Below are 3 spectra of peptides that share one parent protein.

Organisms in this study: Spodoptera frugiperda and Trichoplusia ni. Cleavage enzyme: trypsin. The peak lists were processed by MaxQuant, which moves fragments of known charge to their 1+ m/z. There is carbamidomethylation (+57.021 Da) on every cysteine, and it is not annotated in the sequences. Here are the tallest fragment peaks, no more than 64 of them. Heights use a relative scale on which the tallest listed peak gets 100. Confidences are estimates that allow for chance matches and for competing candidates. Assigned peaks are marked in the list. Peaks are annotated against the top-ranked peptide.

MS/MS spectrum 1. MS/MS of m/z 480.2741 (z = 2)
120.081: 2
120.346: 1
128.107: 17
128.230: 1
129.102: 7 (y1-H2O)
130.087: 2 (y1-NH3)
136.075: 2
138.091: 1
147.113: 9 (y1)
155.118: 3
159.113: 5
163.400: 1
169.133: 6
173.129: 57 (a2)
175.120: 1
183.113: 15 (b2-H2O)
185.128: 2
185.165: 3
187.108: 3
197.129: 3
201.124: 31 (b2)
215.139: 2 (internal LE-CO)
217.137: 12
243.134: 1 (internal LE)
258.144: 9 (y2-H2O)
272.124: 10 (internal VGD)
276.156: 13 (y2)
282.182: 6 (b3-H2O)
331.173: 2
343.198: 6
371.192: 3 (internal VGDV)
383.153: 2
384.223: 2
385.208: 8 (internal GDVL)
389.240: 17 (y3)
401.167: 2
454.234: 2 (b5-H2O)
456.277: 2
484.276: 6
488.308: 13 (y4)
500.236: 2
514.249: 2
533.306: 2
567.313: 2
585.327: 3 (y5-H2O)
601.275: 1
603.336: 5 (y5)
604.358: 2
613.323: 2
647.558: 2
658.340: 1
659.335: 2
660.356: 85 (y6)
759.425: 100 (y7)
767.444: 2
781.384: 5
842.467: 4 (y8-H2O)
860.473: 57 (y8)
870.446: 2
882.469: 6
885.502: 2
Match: VTVGDVLEK, near certain

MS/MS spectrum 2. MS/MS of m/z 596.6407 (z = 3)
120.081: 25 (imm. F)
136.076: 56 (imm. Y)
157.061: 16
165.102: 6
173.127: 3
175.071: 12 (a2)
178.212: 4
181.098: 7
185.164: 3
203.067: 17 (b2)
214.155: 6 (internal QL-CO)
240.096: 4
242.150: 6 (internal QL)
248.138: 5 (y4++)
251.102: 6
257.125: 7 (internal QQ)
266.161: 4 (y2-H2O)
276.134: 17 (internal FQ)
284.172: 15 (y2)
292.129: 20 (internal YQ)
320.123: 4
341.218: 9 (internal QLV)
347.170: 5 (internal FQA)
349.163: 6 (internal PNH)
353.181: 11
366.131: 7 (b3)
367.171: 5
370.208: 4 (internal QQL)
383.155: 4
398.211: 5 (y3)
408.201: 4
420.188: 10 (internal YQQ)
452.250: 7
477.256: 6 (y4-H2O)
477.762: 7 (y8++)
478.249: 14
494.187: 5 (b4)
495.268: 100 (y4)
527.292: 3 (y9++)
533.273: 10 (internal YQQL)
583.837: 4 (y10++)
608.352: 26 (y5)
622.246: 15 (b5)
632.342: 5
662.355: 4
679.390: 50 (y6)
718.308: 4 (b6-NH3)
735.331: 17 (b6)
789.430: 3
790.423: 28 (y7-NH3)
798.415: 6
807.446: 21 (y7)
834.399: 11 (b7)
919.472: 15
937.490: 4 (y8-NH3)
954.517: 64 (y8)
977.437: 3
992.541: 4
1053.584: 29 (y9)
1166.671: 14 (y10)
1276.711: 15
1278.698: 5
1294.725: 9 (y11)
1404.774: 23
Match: SDYQQLVFQALPNHK, near certain

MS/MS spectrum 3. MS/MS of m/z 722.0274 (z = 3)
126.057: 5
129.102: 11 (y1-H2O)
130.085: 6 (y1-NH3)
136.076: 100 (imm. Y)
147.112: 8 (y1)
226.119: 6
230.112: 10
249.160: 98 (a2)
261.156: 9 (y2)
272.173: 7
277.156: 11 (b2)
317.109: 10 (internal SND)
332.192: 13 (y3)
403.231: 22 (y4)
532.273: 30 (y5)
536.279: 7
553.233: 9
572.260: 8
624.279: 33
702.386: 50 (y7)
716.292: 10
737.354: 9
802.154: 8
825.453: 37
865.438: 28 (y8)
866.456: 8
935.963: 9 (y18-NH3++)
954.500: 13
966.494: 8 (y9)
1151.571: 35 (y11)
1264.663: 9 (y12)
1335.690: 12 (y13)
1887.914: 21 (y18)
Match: LYSNDVHAIANTYGIEAANK, near certain

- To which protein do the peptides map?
  DNA-directed RNA polymerase subunit (LOC113498815, A0A7E5W2L6, Trichoplusia ni).